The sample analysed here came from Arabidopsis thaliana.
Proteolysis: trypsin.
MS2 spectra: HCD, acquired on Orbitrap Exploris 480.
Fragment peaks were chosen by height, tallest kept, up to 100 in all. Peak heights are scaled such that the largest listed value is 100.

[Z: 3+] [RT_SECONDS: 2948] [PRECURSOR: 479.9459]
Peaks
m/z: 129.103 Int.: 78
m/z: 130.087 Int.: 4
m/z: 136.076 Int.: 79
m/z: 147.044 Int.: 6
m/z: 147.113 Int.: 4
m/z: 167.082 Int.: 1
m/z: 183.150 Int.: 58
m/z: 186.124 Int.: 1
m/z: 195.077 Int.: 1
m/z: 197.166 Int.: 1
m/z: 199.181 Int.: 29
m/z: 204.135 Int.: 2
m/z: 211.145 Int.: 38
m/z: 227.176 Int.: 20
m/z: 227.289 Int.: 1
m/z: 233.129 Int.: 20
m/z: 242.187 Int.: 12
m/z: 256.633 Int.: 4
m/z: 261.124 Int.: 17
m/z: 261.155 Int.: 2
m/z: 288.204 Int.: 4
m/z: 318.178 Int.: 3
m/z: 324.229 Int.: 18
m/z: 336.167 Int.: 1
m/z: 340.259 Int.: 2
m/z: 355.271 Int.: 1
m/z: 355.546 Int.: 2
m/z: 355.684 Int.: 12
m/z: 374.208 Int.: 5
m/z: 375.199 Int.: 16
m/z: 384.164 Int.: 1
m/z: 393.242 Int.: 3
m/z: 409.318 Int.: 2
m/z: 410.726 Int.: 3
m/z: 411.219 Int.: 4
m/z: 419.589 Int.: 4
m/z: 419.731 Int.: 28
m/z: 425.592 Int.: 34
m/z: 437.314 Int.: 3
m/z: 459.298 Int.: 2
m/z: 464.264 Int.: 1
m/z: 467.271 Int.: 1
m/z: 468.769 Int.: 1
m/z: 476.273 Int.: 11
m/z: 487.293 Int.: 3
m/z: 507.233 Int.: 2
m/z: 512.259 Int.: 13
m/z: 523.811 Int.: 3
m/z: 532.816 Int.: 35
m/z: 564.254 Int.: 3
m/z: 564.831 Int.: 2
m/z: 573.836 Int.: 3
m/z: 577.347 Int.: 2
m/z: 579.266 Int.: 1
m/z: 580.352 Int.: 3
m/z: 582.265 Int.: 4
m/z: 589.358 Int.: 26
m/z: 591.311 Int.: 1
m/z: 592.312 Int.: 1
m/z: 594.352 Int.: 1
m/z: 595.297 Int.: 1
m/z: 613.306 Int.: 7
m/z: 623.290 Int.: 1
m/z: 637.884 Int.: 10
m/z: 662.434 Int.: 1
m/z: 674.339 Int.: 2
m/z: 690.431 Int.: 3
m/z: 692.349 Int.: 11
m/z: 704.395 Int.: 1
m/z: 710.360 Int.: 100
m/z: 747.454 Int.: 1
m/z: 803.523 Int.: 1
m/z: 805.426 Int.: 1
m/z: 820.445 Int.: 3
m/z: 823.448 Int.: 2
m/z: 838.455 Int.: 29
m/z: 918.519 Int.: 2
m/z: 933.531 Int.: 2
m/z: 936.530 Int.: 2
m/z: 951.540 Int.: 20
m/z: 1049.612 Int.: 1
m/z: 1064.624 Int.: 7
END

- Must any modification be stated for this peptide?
  No, none.

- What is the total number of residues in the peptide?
  Its length is 14 residues.

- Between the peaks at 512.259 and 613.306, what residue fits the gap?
  Spacing 101.047 -> threonine (T), residue mass 101.048.

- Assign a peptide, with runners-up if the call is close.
  YPIIIKPTHGGGGK (0.99)

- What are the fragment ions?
  y1-H2O 129.103
y1-NH3 130.087
imm. Y 136.076
y1 147.113
int PI-CO 183.150
y2-H2O 186.124
int II-CO 199.181
y2 204.135
int PI 211.145
int II 227.176
a2 233.129
int IK 242.187
y6^2 256.633
b2 261.124
y3 261.155
y4 318.178
int PII 324.229
int PTH 336.167
int III 340.259
int IIK 355.271
y11^3 355.546
y8^2 355.684
b3 374.208
y5 375.199
y12^3 393.242
y9-H2O^2 410.726
y9-NH3^2 411.219
y9^2 419.731
y13^3 425.592
int PIII 437.314
a4 459.298
int KPTH 464.264
y10-H2O^2 467.271
y10^2 476.273
b4 487.293
int PTHGGG 507.233
y6 512.259
b9-NH3^2 523.811
y11^2 532.816
y12-H2O^2 580.352
y12^2 589.358
y7-H2O 595.297
y7 613.306
y13^2 637.884
y8-H2O 692.349
y8 710.360
y9-H2O 820.445
y9 838.455
y10-H2O 933.531
y10 951.540
y11 1064.624